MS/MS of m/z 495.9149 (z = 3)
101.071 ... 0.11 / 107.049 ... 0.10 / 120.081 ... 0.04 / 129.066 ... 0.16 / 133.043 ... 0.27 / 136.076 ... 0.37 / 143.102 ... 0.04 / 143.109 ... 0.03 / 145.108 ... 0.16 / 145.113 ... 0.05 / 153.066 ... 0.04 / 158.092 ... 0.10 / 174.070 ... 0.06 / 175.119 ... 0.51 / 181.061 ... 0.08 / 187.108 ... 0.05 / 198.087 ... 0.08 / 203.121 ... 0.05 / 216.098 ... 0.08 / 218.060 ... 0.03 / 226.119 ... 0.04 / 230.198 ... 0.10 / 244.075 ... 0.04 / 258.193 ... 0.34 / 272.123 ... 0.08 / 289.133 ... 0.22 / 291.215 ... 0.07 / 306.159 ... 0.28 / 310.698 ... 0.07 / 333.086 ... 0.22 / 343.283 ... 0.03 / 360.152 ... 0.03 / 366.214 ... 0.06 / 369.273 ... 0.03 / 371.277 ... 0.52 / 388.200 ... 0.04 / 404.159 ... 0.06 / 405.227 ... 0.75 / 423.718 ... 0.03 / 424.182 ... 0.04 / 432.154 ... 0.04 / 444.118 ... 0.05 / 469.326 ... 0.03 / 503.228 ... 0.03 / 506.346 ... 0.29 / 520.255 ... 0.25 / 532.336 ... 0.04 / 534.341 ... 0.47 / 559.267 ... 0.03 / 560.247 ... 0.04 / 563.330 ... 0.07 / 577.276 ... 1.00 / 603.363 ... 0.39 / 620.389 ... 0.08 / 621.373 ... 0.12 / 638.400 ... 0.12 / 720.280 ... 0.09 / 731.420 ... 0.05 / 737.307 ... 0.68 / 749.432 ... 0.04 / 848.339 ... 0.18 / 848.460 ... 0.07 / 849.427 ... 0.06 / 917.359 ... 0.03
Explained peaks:
101.07,Imm-Q
133.04,Imm-C(cam)
136.08,Imm-Y
145.11,intact tag
158.09,y1-NH3
175.12,y1
198.09,internal-SQ-H2O
216.10,internal-SQ
218.06,internal-C[Carbamidomethyl]G
230.20,a1
258.19,b1
272.12,internal-GDV
289.13,y2-NH3
306.16,y2
333.09,internal-C[Carbamidomethyl]GD
343.28,a2
360.15,y6-H2O^2
371.28,b2
388.20,y3-NH3
405.23,y3
424.18,y7-H2O^2
432.15,internal-C[Carbamidomethyl]GDV
503.23,y4-NH3
506.35,a3
520.26,y4
534.34,b3
559.27,y5-H2O
560.25,y5-NH3
577.28,y5
603.36,b4-H2O
621.37,b4
720.28,y6-NH3
731.42,b5-H2O
737.31,y6
749.43,b5
848.34,y7-NH3
Suggested sequence: [iTRAQ4plex]-ILYSQC[Carbamidomethyl]GDVMR, very high, 99%
Mods: an iTRAQ 4-plex tag on the N-terminus and carbamidomethylation on C6 | Chemical formula: C60[13C]3H104N17[15N]O19S2 | Error: -0.6 ppm | Explained intensity: 83% | Taxon: Mus musculus | Precursor neutral mass: 1484.723 Da

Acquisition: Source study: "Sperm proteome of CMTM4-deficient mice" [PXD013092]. This sample is of Mus musculus origin. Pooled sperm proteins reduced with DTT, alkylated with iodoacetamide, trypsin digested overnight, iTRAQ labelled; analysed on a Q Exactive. Conditions of this sample: material: sperm; itraq mix: Cmtm4 knockout and wild type. Protein cleavage by trypsin. Source instrument: Q Exactive.